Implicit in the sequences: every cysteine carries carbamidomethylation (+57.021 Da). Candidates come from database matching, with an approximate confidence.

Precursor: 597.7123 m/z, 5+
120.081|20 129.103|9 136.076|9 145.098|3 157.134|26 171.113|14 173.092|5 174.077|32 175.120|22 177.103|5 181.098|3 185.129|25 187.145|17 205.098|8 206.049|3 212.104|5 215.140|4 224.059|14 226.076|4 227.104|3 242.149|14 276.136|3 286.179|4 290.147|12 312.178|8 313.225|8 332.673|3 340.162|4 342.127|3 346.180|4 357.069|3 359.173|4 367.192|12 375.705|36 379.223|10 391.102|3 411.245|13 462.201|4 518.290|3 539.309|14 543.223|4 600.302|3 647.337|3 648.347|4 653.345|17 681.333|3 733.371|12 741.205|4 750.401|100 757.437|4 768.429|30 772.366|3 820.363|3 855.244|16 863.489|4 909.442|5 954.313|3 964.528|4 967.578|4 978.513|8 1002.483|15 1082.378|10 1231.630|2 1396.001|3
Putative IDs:
1) LATPEDKQDIDKQYVGFATLPNQVHR isolated at M+1: 0.85
Mods: none
Chemical formula: C132H207N37O42
Monoisotopic mass: 2982.5199 Da
Explained intensity: 59%
Stretches of unproven order: L1-A2, P4-F17
Marked peaks:
y(1): 175.120
y(2): 312.178
y(3): 411.245
y(4): 539.309
y(5): 653.345
y(6): 750.401
y(6)²⁺: 375.705
y(7): 863.489
y(8): 964.528
y(9)²⁺: 518.290
b(2): 185.129
b(3): 286.179
y(6)-NH3: 733.371
y(6)-NH3²⁺: 367.192
a(2): 157.134
int(AT-CO): 145.098
int(AT): 173.092
int(GF-CO): 177.103
int(TL-CO): 187.145
int(GF): 205.098
int(PN): 212.104
int(TL): 215.140
int(PE): 227.104
int(GFA): 276.136
int(PNQ): 340.162
Imm-F: 120.081
Imm-Y: 136.076

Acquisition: Sample source (organism): Homo sapiens. Enzyme: trypsin. The method of fragmentation was HCD.